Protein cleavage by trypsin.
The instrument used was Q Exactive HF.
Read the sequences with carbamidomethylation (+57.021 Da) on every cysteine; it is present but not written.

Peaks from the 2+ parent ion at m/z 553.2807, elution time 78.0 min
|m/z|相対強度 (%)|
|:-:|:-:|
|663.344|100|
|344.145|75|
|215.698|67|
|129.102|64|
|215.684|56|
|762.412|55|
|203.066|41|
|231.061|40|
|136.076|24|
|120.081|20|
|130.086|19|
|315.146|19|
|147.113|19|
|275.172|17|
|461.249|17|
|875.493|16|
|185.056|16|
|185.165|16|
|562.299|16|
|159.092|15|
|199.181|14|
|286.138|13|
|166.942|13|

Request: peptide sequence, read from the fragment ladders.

For the precursor at m/z 553.2807 in charge state 2+, the neutral mass is 1104.547 Da.

The y ladder begins at 19.018 (water plus a proton) and is read from the C-terminus:
y1 147.113: +128.095 = K
y2 275.172: +128.059 = Q
y3 461.249: +186.077 = W
y4 562.299: +101.050 = T
y5 663.344: +101.045 = T
y6 762.412: +99.068 = V
y7 875.493: +113.081 = L/I
Last y -> MH+ (whole peptide): 230.06 = a mass that would fit D + D

b series, read from the N-terminus, starting from a proton (1.007):
b2 231.061: +230.054 = a mass that would fit D + D
b3 344.145: +113.084 = L/I

Putting the steps together: {230.054}LVTTWQK. This is not a full sequence. Leu and Ile weigh the same, so both are written L.

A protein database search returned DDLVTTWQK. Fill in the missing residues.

Gap 230.054 -> DD (230.054)
Peptide mass: 1104.545 Da (calculated).

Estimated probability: 99%
Labelled peaks: y1-H2O (129.102) | y1-NH3 (130.086) | y1 (147.113) | W immonium (159.092) | a2 (203.066) | b2 (231.061) | y2 (275.172) | int(WQ) (315.146) | b3 (344.145) | y3 (461.249) | y4 (562.299) | y5 (663.344) | y6 (762.412) | y7 (875.493)